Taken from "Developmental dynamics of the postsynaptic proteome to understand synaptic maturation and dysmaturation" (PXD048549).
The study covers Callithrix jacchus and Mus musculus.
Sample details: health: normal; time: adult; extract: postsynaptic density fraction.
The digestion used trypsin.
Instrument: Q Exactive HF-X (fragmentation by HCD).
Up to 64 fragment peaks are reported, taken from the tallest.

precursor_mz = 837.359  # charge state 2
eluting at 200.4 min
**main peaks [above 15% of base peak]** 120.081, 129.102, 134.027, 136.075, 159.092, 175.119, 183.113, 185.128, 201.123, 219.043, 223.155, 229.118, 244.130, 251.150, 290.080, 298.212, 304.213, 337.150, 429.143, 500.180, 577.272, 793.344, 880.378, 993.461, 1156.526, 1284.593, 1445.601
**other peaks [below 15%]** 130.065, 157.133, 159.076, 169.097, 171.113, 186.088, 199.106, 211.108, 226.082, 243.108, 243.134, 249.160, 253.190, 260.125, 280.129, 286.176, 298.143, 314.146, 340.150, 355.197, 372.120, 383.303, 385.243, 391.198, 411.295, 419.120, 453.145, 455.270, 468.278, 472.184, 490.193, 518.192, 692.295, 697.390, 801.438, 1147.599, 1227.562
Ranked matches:
1. EVC(+58.01)GAYLSTDWSER (very high, 99%)
Theoretical neutral mass: 1672.7039 Da; Bonds covered: 11 of 13; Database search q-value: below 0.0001; Order not fixed by the main ion series: E1-V2, S12-E13
Fragment annotation: 880.378 [y7] | 993.461 [y8] | 201.123 [a2] | 1156.526 [y9] | 577.272 [y4] | 429.143 [b4-H2O] | 136.075 [immonium Y] | 290.080 [int C(+58.01)GA] | 500.180 [b5-H2O] | 175.119 [y1] | 229.118 [b2] | 1284.593 [y11] | 1445.601 [y12] | 219.043 [int C(+58.01)G] | 793.344 [y6] | 159.092 [immonium W] | 211.108 [b2-H2O] | 1227.562 [y10] | 453.145 [int C(+58.01)GAY] | 372.120 [b3-H2O] | 391.198 [y3] | 692.295 [y5] | 490.193 [a5] | 518.192 [b5]